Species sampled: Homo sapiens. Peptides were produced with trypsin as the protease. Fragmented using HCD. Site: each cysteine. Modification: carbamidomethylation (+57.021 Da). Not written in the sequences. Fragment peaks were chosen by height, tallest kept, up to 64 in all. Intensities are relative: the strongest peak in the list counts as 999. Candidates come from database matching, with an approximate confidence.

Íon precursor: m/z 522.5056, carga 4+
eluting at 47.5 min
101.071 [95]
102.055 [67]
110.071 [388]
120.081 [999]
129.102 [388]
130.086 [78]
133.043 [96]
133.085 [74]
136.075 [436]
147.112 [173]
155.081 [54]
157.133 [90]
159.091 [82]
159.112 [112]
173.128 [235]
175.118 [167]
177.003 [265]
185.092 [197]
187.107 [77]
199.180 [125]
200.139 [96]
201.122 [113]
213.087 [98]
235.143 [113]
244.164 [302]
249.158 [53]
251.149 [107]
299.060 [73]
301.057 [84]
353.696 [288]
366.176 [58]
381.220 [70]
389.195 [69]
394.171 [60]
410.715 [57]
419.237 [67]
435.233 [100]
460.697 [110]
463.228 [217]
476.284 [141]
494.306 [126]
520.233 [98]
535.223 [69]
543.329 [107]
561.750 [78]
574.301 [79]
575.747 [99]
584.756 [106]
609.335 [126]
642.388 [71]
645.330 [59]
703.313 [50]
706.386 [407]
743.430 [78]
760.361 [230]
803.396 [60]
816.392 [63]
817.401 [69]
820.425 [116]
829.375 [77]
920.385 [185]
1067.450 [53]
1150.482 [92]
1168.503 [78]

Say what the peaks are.
- 147.112: y1 +K
- 244.164: y2 +P
- 381.220: y3 +H
- 494.306: y4 +L
- 609.335: y5 +D
- 706.386: y6 +P
- 353.696: y6^2
- 820.425: y7 +N
- 410.715: y7^2
- 419.237: b3 +VYR
- 645.330: b5 +PE
- 760.361: b6 +D
- 920.385: b7 +C
- 460.697: b7^2
- 1067.450: b8 +F
- 1168.503: b9 +T
- 584.756: b9^2
- 129.102: y1-18
- 130.086: y1-17
- 803.396: y7-17
- 1150.482: b9-18
- 575.747: b9-18^2
- 235.143: a2
- 173.128: TV-28 internal
- 185.092: PD-28 internal
- 201.122: TV internal
- 213.087: PD internal
- 251.149: LH internal
- 366.176: DLH internal
- 463.228: PDLH internal
- 102.055: imm E
- 110.071: imm H
- 120.081: imm F
- 133.043: imm C(cam)
- 136.075: imm Y

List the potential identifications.
VYRPEDCFTVNPDLHPK (prob. 99%)

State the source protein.
WD repeat-containing protein 64 (WDR64, B1ANS9), residues 684 to 700.

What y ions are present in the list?
y1, y2, y3, y4, y5, y6 and y7.